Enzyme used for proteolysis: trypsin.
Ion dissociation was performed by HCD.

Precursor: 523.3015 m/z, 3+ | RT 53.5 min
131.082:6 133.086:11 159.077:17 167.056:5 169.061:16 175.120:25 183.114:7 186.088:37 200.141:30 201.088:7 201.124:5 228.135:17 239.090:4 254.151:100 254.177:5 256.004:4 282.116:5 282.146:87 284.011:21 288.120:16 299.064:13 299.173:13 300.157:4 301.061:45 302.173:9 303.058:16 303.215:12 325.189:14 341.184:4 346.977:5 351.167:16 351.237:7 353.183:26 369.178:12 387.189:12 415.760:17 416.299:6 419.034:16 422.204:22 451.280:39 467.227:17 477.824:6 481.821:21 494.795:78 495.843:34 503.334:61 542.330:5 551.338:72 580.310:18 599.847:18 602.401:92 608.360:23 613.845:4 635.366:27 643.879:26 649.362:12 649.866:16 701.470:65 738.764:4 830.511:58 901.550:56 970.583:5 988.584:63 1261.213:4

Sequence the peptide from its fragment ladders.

A precursor at m/z 523.3015 with charge 3+ means a neutral mass of 1566.883 Da.

Stepping through the y ions from the C-terminus, beginning from water plus a proton (19.018):
y1 175.120: +156.102 = R
y2 303.215: +128.095 = K
y3 416.299: +113.084 = L/I
y4 503.334: +87.035 = S
y5 602.401: +99.067 = V
y6 701.470: +99.069 = V
y7 830.511: +129.041 = E
y8 901.550: +71.039 = A
y9 988.584: +87.034 = S
Spacing between the final y ion and MH+: 579.31 = a gap (residues unknown)

Series: b; read from: N-terminus; start: a proton (1.007):
b 169.061: +168.054 = a gap (residues unknown)
b 282.146: +113.085 = L/I
b 353.183: +71.037 = A
b 467.227: +114.044 = N
b 580.310: +113.083 = L/I

These steps get as far as [gap 168.054]LANLSAEVVSLKR, leaving the gaps open. L is written for L/I.

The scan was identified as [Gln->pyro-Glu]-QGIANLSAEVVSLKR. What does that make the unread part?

168.054 Da is [Gln->pyro-Glu]-QG, whose residues add up to 168.053.
The peptide's calculated mass is 1566.873 Da.

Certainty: very high
Peak identities: 254.151: a(3), 602.401: y(5), 282.146: b(3), 494.795: y(9)++, 551.338: y(10)++, 701.470: y(6), 988.584: y(9), 503.334: y(4), 830.511: y(7), 901.550: y(8), 451.280: y(8)++, 186.088: internal AN, 200.141: y(3)-NH3++, 635.366: y(12)-NH3++, 353.183: b(4), 643.879: y(12)++, 175.120: y(1), 608.360: y(11)++, 580.310: b(6), 599.847: y(11)-NH3++, 415.760: y(7)++, 228.135: internal NL, 467.227: b(5), 159.077: internal SA, 288.120: internal SAE, 169.061: b(2), 325.189: a(4), 299.173: internal IAN, 387.189: internal SAEV, 303.215: y(2), 201.088: internal AE, 351.237: y(6)++, 183.114: internal LS-H2O, 416.299: y(3), 131.082: internal SA-CO, 542.330: y(10)-H2O++, 201.124: internal LS, 300.157: internal AEV